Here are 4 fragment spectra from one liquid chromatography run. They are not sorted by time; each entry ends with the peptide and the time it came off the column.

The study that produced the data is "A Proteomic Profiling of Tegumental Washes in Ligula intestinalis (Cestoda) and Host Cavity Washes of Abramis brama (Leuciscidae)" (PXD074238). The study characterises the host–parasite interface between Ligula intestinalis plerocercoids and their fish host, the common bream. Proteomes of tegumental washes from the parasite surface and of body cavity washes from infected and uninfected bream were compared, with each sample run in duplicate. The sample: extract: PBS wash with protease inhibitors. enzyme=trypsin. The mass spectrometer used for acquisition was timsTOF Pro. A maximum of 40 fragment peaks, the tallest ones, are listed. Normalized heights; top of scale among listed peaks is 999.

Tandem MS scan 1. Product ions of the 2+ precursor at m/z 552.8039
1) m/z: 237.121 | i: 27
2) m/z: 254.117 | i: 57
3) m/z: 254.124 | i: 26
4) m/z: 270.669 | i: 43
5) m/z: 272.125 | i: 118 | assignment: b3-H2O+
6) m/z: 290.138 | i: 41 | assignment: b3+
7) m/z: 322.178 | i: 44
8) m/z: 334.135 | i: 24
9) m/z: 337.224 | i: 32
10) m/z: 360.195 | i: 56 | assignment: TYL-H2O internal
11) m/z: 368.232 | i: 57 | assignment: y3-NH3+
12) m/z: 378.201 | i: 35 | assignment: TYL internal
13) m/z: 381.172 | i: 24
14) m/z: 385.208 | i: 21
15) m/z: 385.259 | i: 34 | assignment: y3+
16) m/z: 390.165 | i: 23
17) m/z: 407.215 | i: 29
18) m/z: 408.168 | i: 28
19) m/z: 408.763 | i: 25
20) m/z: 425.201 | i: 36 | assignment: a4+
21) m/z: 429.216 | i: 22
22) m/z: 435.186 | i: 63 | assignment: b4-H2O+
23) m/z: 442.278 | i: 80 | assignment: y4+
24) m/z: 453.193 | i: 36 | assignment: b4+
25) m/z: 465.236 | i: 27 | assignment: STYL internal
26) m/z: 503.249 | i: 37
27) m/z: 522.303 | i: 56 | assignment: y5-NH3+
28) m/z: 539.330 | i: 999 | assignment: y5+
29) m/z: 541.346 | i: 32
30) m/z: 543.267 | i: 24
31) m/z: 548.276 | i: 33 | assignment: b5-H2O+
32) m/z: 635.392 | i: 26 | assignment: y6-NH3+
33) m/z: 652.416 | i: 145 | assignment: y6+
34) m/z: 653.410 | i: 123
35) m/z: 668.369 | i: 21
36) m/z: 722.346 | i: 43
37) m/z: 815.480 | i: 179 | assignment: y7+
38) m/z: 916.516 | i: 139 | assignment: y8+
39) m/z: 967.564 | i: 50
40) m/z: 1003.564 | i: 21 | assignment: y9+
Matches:
- TSTYLPGPIR, probability 99%
Retention time: 37.8 min

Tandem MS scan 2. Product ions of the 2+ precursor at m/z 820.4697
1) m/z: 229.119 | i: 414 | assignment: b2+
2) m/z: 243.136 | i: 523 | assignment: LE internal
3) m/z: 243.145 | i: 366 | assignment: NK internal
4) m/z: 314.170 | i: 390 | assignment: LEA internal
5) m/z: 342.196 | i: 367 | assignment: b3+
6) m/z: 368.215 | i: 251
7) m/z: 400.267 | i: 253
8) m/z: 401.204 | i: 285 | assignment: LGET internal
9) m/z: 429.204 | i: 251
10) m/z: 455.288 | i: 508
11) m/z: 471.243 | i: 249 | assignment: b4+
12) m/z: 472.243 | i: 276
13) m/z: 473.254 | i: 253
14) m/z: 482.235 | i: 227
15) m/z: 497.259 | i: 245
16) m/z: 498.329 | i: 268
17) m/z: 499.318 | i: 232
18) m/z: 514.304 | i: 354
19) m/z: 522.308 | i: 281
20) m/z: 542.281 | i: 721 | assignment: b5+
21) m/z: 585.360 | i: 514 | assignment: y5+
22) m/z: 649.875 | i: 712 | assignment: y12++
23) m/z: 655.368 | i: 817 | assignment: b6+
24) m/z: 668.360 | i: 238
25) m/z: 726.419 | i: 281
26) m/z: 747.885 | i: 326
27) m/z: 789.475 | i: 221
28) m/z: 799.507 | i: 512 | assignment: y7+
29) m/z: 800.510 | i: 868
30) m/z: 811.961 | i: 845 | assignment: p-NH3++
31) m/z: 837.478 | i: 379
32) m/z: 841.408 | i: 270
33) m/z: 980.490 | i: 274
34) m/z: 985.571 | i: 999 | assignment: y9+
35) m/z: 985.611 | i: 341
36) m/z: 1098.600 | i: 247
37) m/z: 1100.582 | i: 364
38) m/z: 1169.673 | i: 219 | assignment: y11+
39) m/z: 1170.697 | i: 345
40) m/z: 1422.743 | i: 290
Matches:
- EVLEALGETLVNKPK, probability 98%
Retention time: 48.5 min

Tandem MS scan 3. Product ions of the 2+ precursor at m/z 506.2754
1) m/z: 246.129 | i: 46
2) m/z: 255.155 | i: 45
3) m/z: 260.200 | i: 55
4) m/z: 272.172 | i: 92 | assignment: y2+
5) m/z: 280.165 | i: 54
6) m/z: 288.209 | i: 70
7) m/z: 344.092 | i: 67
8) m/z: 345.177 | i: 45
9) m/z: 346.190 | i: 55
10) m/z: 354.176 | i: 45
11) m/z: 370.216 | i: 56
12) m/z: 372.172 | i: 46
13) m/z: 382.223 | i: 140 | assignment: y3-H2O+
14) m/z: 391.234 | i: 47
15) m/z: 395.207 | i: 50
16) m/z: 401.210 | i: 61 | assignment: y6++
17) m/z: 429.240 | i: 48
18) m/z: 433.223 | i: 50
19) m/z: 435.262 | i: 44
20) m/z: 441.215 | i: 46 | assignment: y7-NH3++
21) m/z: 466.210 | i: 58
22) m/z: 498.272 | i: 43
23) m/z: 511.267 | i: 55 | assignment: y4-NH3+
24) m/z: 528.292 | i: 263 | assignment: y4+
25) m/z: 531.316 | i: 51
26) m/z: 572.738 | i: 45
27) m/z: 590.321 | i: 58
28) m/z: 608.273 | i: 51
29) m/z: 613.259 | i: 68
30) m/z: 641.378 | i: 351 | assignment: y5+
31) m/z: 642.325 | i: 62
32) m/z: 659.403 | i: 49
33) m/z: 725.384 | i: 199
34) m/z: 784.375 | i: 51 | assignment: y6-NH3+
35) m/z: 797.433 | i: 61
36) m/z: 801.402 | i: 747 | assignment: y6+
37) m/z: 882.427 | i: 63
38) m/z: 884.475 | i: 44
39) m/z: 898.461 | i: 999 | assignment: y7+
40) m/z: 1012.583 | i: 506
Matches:
- IPC[+57.0215]IQQPR, probability 99%
Retention time: 27.5 min

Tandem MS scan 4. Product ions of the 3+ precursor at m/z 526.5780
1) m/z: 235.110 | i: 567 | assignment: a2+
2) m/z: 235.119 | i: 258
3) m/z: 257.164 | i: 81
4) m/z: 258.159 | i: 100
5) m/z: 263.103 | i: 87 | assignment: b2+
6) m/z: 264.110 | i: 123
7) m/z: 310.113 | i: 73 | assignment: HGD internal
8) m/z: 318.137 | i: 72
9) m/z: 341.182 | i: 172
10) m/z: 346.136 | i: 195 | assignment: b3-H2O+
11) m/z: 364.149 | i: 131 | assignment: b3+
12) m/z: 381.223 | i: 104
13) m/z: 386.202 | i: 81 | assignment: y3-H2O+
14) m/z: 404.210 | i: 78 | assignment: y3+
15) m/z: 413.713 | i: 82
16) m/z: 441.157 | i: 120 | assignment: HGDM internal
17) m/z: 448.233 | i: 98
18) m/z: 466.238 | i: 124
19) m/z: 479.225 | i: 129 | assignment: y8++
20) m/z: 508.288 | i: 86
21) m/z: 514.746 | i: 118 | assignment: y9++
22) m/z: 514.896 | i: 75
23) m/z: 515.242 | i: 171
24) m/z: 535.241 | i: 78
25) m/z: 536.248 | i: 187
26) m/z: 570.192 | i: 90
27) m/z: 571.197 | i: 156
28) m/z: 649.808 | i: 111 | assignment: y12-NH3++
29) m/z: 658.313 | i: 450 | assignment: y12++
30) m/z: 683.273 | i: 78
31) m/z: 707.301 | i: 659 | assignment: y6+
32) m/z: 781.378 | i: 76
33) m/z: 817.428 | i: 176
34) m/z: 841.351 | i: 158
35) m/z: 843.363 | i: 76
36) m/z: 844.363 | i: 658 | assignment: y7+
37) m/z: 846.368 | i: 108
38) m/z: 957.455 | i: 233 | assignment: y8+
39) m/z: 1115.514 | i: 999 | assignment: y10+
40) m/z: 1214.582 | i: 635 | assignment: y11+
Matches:
- DFTVSALHGDMEQK, probability 99%
Retention time: 38.4 min